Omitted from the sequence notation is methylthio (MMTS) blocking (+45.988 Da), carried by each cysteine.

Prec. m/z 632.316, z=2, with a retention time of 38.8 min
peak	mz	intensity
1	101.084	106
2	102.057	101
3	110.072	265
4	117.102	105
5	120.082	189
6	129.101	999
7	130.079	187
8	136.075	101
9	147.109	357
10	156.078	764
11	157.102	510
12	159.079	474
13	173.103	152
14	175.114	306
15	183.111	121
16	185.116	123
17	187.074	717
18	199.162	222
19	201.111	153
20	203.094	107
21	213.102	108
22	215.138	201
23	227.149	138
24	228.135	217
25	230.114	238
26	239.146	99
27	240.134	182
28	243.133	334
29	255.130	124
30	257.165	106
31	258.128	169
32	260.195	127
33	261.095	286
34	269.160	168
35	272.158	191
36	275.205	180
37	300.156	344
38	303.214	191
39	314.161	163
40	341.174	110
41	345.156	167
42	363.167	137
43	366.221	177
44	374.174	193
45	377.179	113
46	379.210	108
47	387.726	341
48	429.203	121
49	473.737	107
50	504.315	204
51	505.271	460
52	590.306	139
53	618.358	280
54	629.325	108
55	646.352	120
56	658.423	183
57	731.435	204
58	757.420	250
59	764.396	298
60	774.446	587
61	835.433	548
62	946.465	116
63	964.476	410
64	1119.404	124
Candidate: DALEAMETQKK
Est. probability: 0.99
Modified residues: none | Formula: C52H90N14O20S | Monoisotopic mass: 1262.6177 Da | Intensity explained: 31% | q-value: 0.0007 | Observed mass: 1262.617 Da | Order not fixed by the main ion series: D1-A2, M6-E7, T8-Q9
Fragment ions: {"y1-H2O": 129.101, "b2": 187.074, "y7": 835.433, "a2": 159.079, "y8": 964.476, "b3": 300.156, "y6": 764.396, "y4": 504.315, "a3": 272.158, "y2": 275.205, "b4": 429.203, "y8-H2O": 946.465, "y8-H2O++": 473.737}

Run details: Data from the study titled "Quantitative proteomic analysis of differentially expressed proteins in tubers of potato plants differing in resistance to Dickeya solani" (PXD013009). Taxon: Solanum tuberosum. Conditions of this sample: material: tuber tissue. The peptides result from digestion with trypsin. Tandem mass spectra were obtained on Q Exactive.